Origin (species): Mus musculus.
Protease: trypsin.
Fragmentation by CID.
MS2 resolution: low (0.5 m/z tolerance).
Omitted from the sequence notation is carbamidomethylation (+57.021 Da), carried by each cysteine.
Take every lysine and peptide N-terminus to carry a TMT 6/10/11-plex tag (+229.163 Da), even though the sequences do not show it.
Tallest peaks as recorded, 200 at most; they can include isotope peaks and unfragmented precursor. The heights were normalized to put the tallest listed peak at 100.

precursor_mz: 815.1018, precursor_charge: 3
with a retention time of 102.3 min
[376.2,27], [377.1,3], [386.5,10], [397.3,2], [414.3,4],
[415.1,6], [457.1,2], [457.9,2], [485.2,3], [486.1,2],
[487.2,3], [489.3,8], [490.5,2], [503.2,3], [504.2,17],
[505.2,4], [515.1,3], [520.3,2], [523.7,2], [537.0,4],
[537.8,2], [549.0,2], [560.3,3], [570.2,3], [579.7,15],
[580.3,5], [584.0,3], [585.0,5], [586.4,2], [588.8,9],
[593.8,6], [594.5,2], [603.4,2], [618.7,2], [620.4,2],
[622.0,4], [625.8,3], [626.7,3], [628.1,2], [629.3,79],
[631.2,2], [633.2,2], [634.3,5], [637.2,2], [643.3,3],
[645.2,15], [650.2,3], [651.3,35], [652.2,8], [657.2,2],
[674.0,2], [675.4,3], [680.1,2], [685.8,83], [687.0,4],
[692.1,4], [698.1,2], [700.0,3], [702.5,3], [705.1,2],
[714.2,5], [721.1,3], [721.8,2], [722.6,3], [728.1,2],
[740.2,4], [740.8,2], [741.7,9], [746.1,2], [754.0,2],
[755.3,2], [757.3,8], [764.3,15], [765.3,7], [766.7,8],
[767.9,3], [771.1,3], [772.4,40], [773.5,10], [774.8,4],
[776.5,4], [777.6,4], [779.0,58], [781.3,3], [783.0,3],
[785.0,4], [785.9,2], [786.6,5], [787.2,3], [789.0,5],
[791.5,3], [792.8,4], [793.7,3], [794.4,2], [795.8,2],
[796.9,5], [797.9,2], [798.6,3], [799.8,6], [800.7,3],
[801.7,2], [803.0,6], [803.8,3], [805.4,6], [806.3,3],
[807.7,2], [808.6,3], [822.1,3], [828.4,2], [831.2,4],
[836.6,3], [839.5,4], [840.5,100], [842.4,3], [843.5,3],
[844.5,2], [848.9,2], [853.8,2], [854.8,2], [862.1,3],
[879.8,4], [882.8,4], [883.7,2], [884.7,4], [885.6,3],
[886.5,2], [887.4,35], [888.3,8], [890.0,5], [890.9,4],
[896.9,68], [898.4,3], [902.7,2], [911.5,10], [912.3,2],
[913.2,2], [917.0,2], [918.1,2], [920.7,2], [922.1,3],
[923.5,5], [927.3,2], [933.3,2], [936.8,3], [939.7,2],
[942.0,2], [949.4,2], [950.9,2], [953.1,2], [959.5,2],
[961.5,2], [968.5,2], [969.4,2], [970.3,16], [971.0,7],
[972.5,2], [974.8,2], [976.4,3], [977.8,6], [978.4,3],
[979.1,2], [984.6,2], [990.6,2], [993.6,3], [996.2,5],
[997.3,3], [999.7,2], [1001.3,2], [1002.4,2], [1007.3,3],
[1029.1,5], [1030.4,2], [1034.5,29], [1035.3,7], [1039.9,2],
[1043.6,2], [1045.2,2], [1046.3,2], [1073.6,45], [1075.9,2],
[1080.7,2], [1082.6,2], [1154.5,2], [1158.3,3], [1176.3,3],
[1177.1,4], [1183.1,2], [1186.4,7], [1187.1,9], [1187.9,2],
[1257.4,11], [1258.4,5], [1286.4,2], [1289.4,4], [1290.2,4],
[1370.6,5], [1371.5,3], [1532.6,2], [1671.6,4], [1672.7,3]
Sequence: VEAEQNEFIDQFIFQK
Match probability: 90%
Modifications: only the fixed ones | Molecular formula: C107[13C]8H173N23[15N]2O33 | Calculated monoisotopic mass: 2442.2837 Da | Backbone bonds with an ion: 8 of 15 | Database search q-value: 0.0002 | Protein: Intraflagellar transport protein 20 homolog (Ift20, Q61025) | Organism: Mus musculus
Fragment ions: 376.2 y1, 377.1 y1 iso1, 504.2 y2, 505.2 y2 iso1, 579.7 b8-H2O(2+), 588.8 b8(2+), 645.2 b9(2+), 651.3 y3, 652.2 y3 iso1, 764.3 y4, 765.3 y4 iso1, 766.7 b11(2+), 772.4 y10(2+), 840.5 b12(2+), 896.9 b13(2+), 911.5 y5, 912.3 y5 iso1, 970.3 b14(2+), 1034.5 b15(2+), 1532.6 b11